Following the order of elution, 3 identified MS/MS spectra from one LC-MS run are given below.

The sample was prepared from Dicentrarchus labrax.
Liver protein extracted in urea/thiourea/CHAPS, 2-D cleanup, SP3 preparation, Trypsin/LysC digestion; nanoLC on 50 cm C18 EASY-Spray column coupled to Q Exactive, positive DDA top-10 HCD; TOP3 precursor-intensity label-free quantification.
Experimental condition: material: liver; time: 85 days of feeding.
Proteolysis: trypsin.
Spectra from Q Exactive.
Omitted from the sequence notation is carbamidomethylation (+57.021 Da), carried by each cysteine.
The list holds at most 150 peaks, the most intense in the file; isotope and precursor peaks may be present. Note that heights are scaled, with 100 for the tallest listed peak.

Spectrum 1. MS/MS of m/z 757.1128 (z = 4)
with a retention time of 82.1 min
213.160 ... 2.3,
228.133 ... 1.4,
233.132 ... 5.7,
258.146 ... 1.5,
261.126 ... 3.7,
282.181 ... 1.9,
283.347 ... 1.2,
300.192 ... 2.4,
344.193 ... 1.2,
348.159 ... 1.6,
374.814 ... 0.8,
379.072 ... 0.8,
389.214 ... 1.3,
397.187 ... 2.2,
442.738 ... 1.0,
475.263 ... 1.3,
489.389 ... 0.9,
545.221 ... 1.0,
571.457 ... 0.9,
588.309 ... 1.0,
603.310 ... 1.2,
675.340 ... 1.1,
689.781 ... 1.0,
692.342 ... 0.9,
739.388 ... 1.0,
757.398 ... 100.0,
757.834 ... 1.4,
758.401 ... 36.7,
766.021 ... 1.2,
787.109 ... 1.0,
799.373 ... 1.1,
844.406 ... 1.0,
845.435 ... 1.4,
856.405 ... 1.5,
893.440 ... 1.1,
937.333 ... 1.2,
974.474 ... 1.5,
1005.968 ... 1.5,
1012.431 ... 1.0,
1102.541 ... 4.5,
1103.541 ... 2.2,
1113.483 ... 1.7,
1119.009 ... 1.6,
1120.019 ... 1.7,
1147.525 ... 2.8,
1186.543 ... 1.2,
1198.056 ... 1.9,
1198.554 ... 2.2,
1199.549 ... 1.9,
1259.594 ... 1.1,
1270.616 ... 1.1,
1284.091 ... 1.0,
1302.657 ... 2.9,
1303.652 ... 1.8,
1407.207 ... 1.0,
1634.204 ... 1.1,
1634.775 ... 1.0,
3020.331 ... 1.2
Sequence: M(ox)LSLGITGPEGHELCRPEEVEAEATQR (confidence 90%)
PTMs: oxidation on M1 | Matched intensity: 12%
Fragment annotation: a2 233.132; b2 261.126; y20++ 1147.525; y21++ isotope 1198.554; y21++ 1198.056; b3 348.159; y19++ 1119.009; y17++ 1005.968; internal SLG 258.146; y4 475.263; y6 675.340; y24+++ 893.440; y14++ 844.406

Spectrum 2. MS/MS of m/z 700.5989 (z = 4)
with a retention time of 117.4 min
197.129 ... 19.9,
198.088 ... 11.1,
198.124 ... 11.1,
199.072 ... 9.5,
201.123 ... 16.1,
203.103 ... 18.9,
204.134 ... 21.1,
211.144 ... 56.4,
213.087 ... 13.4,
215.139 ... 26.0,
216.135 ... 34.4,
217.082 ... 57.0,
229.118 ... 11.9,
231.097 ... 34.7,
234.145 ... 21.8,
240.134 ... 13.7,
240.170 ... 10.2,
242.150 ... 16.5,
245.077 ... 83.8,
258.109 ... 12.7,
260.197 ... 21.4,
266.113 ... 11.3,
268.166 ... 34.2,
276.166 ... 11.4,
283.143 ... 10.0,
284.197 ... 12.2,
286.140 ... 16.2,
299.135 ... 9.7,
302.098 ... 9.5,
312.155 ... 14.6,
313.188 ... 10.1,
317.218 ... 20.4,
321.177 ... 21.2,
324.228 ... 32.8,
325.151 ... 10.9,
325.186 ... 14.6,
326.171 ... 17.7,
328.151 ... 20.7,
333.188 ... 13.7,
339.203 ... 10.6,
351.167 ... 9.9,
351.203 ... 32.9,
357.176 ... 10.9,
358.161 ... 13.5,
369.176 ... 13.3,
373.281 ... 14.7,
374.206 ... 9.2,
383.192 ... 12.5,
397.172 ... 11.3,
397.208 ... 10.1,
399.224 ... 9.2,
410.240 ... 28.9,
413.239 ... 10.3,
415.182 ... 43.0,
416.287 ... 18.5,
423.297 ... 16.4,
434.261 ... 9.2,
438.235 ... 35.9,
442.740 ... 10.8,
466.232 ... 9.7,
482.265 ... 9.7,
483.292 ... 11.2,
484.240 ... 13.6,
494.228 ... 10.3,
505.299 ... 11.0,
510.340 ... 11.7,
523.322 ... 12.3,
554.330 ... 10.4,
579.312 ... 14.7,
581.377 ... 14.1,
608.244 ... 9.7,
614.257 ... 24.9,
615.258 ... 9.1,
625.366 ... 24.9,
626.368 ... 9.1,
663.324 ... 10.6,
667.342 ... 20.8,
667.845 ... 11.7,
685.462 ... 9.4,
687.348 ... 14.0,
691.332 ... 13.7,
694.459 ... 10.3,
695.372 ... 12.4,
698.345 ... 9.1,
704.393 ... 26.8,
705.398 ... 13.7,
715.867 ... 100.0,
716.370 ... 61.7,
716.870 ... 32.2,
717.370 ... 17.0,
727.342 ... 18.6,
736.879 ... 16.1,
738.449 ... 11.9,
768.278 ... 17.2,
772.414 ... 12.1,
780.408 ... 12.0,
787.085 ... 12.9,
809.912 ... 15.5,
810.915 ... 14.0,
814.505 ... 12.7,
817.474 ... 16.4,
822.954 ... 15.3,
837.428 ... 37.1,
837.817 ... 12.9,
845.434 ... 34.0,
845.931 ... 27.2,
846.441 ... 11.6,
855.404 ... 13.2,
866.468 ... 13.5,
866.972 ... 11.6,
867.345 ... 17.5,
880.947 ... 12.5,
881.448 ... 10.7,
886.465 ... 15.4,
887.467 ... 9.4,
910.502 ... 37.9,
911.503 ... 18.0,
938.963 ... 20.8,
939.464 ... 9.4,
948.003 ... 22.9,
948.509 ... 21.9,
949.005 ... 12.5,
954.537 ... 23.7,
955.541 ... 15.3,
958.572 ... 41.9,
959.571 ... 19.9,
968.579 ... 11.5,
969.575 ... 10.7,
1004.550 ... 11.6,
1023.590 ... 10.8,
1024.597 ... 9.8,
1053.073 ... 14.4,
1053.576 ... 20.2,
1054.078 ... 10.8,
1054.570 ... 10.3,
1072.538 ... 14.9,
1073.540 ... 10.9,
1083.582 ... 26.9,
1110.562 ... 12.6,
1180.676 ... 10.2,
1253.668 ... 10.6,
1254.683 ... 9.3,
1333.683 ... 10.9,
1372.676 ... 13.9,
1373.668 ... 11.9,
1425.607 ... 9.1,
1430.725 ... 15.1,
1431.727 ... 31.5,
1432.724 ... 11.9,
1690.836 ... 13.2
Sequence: DELGIEGPIDAAFVCEDHHIAHLIK (confidence 99%)
PTMs: only the fixed ones | Matched intensity: 16%
Fragment annotation: b2 245.077; a2 217.082; b4 415.182; y14++ 845.434; y14++ isotope 845.931; y2 260.197; y13++ 809.912; y3 373.281; y5 581.377; y11 1372.676; b3 358.161; y15++ 880.947; y11 isotope 1373.668; y4 510.340; y8 968.579; b4-H2O 397.172; y24-H2O++ 1333.683; y15++ isotope 881.448; y8 isotope 969.575; y6 694.459

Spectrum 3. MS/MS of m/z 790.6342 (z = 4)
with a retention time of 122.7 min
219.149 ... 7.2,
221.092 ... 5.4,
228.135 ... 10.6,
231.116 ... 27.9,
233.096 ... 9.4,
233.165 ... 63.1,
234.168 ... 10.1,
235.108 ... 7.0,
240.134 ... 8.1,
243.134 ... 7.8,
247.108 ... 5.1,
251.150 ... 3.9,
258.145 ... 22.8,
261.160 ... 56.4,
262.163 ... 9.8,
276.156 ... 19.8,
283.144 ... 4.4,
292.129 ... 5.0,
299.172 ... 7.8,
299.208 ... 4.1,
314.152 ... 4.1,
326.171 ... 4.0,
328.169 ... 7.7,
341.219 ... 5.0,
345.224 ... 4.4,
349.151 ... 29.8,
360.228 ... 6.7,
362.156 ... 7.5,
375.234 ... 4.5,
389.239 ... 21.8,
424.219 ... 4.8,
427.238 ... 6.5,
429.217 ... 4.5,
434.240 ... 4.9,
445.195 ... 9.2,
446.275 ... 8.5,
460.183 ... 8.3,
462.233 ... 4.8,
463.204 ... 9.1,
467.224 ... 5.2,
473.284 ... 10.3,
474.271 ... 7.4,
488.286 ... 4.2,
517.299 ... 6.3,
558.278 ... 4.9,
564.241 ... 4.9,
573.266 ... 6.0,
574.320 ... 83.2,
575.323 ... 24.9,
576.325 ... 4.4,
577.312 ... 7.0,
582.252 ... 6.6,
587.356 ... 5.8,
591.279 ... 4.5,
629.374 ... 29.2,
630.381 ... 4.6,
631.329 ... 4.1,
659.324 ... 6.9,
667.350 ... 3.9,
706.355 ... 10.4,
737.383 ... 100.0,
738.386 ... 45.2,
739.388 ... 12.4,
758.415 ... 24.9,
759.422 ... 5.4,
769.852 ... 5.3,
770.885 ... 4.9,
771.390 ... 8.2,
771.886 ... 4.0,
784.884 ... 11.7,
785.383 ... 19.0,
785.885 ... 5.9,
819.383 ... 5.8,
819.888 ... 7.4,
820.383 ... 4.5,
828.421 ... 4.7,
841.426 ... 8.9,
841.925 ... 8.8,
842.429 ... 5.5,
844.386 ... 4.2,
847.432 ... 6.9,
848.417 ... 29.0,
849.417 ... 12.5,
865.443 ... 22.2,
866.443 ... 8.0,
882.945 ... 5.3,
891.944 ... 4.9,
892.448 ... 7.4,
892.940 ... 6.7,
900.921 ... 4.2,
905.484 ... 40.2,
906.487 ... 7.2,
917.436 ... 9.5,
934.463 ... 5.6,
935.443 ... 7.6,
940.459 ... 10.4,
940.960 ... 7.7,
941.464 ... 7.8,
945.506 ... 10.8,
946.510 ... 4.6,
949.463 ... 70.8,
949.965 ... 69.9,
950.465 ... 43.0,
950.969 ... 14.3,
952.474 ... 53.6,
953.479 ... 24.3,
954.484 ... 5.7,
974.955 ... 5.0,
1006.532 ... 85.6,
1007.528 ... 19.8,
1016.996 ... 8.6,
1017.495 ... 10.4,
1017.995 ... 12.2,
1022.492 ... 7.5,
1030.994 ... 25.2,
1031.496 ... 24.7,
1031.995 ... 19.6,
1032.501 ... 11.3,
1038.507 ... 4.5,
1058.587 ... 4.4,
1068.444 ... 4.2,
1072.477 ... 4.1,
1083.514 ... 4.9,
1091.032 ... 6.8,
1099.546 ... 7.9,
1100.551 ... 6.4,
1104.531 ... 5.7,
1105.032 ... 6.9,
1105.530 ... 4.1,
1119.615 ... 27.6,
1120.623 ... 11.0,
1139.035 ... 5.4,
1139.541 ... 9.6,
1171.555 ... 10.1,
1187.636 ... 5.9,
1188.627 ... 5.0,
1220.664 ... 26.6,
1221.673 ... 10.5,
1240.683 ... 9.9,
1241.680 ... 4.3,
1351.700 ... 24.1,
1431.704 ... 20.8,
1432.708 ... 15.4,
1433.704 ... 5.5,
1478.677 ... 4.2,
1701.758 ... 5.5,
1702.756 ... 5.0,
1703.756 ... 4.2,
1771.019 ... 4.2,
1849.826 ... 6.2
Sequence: IFVGGLKDDIEEDHLTDYFSQYGQIEK (confidence 99%)
PTMs: none | Matched intensity: 64% | From protein: RRM domain-containing protein (A0A8C4DCM2)
Fragment annotation: y6 737.383; y5 574.320; b17++ 949.463; b17++ isotope 949.965; a2 233.165; b2 261.160; y8 952.474; y6 isotope 738.386; b17++ 2nd isotope 950.465; internal QYG 349.151; y7-NH3 848.417; b18++ 1030.994; y5 isotope 575.323; b18++ isotope 1031.496; y8 isotope 953.479; y2-H2O 258.145; y7 865.443; y3 389.239; b13 1431.704; y2 276.156; b18++ 2nd isotope 1031.995; b14++ isotope 785.383; b13 isotope 1432.708; b17++ 3rd isotope 950.969; y7-NH3 isotope 849.417; y6 2nd isotope 739.388; b14++ 784.884; b18++ 3rd isotope 1032.501; b9 945.506; internal GGL 228.135; b17-H2O++ 940.459; a2 isotope 234.168; b2 isotope 262.163; b20-NH3++ 1139.541; b15++ 841.426; b15++ isotope 841.925; a5 446.275; y7 isotope 866.443; y9 1099.546; internal IE 243.134; internal GQI 299.172; b17-H2O++ 2nd isotope 941.464; b17-H2O++ isotope 940.960; y8-NH3 935.443; b5 474.271; b16++ isotope 892.448; internal FS 235.108; b19++ isotope 1105.032; y7-H2O 847.432; b3 360.228; y9 isotope 1100.551; y4 517.299; b14++ 2nd isotope 785.885; b11 1187.636; b6 587.356; y8 2nd isotope 954.484; b19++ 1104.531; y8-H2O 934.463; b13 2nd isotope 1433.704; b15++ 2nd isotope 842.429; b20-H2O++ 1139.035; internal YG 221.092; b16-H2O++ 882.945; internal DHLT 467.224; internal QY 292.129; b16++ 891.944; internal YGQI 462.233; y7-H2O++ 424.219; b9 isotope 946.510; y5 2nd isotope 576.325; b10 1058.587; y12 1478.677; internal GLK 299.208; b19++ 2nd isotope 1105.530; internal HL 251.150